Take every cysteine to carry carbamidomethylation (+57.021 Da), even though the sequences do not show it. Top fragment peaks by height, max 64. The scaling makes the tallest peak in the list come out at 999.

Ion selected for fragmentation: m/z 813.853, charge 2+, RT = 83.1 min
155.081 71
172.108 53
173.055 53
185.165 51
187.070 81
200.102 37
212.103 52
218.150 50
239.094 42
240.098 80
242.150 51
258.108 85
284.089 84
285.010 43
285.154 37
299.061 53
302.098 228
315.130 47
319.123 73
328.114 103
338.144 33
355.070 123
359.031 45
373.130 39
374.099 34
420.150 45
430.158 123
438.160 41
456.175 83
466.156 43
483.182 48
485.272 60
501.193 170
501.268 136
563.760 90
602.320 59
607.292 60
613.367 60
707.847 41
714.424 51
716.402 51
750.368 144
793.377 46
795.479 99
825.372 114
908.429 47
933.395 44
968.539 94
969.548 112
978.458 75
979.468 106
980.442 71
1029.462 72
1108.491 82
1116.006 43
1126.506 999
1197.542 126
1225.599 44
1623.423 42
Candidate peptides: {"DGEQAPGFSMTTEEK": "near certain, 99%"}
Mods: none
Formula: C67H103N17O28S
Monoisotopic mass: 1625.6879 Da
Explained intensity: 52%
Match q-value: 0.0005
From protein: 2-isopropylmalate synthase (leuA, O67862)
Precursor neutral mass: 1625.691 Da
Stretches of unproven order: D1-G2, G7-F8, S9-M10, T11-K15
Fragment annotation: 155.081 is internal PG, 172.108 is internal QA-CO, 173.055 is b2, 187.070 is internal GE, 200.102 is internal QA, 240.098 is internal EQ-H2O, 258.108 is internal EQ, 284.089 is b3-H2O, 302.098 is b3, 315.130 is internal GEQ, 430.158 is b4, 483.182 is b5-H2O, 501.193 is b5, 563.760 is y10 2+, 607.292 is y5, 825.372 is y7, 1029.462 is y9, 1108.491 is y10-H2O, 1126.506 is y10, 1197.542 is y11

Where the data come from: Biological source: Aquifex aeolicus. The sample: strain: VF5; material: cells; medium: SME mineral medium with thiosulfate under H2/CO2; time: late exponential phase; extract: total protein extract (5% SDS), S-Trap digestion. The sample was digested using trypsin. Setup: Q Exactive, HCD.